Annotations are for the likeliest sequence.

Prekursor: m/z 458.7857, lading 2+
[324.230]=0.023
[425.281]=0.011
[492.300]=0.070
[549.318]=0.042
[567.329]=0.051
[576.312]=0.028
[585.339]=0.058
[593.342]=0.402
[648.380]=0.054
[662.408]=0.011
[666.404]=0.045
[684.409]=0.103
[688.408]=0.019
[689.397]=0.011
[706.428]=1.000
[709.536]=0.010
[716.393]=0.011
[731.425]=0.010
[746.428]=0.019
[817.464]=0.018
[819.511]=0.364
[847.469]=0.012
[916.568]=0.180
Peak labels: 324.230 = b_3; 425.281 = b_4; 492.300 = y_4; 576.312 = y_5-NH3; 593.342 = y_5; 688.408 = y_6-H2O; 689.397 = y_6-NH3; 706.428 = y_6; 819.511 = y_7; 916.568 = p
Putative peptide: PIITFVAR (firm)
Modified residues: none
Molecular formula: C44H73N11O10
Calculated mass: 915.5542 Da
Precursor error: +2.9 ppm
Matched intensity: 83%
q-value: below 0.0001
Precursor neutral mass: 915.557 Da
Residues the ladder does not order: F5-R8

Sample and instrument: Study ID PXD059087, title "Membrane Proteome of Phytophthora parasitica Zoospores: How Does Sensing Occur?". Sample origin: Phytophthora nicotianae. Experimental condition: material: zoospore flagella membrane fraction; time: zoospore stage; medium: V8 liquid medium, then 2% water agar for 7 days, zoospores released in water; extract: membrane-enriched (Mem-PER), SDS-PAGE gel band in-gel tryptic digest. Proteins were cut into peptides with trypsin. Instrument used: timsTOF Pro.